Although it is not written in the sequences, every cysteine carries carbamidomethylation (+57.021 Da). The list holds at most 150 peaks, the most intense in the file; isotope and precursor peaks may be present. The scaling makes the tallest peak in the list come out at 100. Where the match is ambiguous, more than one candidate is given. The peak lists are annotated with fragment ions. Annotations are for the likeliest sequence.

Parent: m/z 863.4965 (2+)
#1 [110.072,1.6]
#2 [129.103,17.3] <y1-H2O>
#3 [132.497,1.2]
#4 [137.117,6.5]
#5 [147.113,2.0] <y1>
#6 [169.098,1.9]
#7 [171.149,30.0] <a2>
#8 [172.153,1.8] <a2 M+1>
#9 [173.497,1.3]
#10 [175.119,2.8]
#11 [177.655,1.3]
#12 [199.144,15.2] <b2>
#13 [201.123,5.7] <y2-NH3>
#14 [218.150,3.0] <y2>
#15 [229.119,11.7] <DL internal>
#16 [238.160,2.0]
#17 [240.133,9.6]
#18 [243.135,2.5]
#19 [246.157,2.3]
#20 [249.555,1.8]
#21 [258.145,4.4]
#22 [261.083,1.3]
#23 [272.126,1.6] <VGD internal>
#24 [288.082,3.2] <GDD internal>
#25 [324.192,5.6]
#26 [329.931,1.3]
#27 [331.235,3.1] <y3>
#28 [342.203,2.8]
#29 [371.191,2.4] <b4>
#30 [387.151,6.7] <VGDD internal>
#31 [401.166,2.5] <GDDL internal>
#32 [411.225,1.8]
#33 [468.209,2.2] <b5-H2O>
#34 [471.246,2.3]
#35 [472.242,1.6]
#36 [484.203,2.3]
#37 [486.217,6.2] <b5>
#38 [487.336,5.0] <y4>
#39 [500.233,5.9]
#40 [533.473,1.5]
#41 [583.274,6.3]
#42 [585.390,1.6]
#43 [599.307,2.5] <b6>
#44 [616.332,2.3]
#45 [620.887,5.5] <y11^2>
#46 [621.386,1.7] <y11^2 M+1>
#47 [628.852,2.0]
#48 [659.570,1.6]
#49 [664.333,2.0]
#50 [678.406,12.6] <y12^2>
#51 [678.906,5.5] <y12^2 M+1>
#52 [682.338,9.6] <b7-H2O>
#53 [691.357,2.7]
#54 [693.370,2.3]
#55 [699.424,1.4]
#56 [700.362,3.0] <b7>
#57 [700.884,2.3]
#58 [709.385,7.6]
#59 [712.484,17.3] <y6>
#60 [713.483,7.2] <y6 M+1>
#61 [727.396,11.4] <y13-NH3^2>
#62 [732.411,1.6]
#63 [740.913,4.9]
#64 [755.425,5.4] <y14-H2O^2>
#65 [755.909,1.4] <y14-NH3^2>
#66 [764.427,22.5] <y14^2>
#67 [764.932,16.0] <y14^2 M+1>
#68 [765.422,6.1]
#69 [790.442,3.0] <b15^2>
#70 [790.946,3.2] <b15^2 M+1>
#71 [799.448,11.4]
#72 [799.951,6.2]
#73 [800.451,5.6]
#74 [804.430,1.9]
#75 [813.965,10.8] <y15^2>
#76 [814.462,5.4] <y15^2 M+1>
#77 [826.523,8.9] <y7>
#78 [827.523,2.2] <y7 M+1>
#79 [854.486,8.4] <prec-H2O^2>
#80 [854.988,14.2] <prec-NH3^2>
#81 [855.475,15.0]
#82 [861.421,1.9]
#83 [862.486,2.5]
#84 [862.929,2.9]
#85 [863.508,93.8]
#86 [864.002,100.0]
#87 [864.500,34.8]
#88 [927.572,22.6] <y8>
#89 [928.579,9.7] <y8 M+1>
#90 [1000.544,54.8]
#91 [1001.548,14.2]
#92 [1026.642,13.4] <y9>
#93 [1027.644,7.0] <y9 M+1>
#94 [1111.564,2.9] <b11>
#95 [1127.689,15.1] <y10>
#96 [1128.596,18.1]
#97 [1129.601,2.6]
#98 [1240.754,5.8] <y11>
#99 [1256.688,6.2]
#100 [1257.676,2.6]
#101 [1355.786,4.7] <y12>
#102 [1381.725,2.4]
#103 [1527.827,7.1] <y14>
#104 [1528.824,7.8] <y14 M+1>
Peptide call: VVGDDLTVTNPKRIAK - 99%
Modified residues: none | Mass error: -0.0 ppm | Cleavages seen: 14 of 15 | Source protein: Alpha-enolase (ENO1, P06733) | Measured neutral mass: 1724.978 Da | Residues the ladder does not order: G3-D4

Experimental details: Organism of origin: Homo sapiens. The sample: strain: MCF-7; material: cell lysate; method: SILAC, Q Exactive; silac pair: MCF-7 vs MCF-7 control. The fragments were produced by HCD.